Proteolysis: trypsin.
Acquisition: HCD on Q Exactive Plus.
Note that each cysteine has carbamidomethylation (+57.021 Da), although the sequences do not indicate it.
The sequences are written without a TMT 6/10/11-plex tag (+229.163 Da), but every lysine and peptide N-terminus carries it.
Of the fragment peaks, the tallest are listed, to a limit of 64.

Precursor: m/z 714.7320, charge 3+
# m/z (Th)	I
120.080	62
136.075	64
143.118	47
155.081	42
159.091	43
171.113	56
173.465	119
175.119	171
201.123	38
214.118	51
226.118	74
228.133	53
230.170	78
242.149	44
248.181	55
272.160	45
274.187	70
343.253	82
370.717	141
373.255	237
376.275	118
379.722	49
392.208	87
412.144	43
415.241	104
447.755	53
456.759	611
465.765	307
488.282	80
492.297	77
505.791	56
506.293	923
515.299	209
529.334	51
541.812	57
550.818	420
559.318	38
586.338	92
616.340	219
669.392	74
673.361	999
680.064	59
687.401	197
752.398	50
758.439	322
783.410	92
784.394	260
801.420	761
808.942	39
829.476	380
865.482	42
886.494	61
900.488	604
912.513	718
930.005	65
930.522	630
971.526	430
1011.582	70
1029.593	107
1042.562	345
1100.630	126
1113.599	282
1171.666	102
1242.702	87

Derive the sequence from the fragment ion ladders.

The precursor appears at m/z 714.7320 with charge 3+; its neutral mass is 2141.174 Da.

From the C-terminus, the y series, with water plus one proton (19.018) as its origin:
y1 175.119: +156.101 = R
y2 274.187: +99.068 = V
y3 373.255: +99.068 = V
y4 488.282: +115.027 = D
y5 559.318: +71.036 = A
y6 616.340: +57.022 = G
y7 673.361: +57.021 = G
y8 801.420: +128.059 = Q
y9 900.488: +99.068 = V
y10 971.526: +71.038 = A
y11 1042.562: +71.036 = A
y12 1113.599: +71.037 = A
Delta (MH+ - last y): 1028.58 = an open gap

b fragments, read from the N-terminus, starting with one proton (1.007):
b1 343.253: +342.246 = L/I with the terminal +229.16
b2 529.334: +186.081 = W
b4 687.401: +158.067 = a gap that may be A + S, or G + T (this step gives no order)
b5 758.439: +71.038 = A
b6 829.476: +71.037 = A
b7 930.522: +101.046 = T
b8 1029.593: +99.071 = V
b9 1100.630: +71.037 = A
b10 1171.666: +71.036 = A
b11 1242.702: +71.036 = A

Together the steps give LW[gap 158.067]AATVAAAVQGGADVVR, with each open stretch written as its mass. L is written for L/I.

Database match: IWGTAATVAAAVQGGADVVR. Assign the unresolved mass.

Gap 158.067 -> GT (158.069)
Total: 2141.180 Da calculated, 2141.174 Da from the precursor.

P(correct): 0.99
Assignments: 673.361 [y7], 801.420 [y8], 912.513 [b7-H2O], 930.522 [b7], 900.488 [y9], 971.526 [y10], 829.476 [b6], 1042.562 [y11], 758.439 [b5], 1113.599 [y12], 784.394 [y8-NH3], 373.255 [y3], 616.340 [y6], 687.401 [b4], 175.119 [y1], 1100.630 [b9], 1029.593 [b8], 1171.666 [b10], 783.410 [y8-H2O], 392.208 [y8-H2O++], 1242.702 [b11], 343.253 [b1], 488.282 [y4], 230.170 [intact tag], 669.392 [b4-H2O], 1011.582 [b8-H2O], 274.187 [y2], 171.113 [internal VA], 228.133 [internal VQ], 214.118 [internal AAA], 529.334 [b2], 143.118 [internal VA-CO], 272.160 [internal ATV], 242.149 [internal VAA], 159.091 [immonium W], 201.123 [internal TV], 559.318 [y5]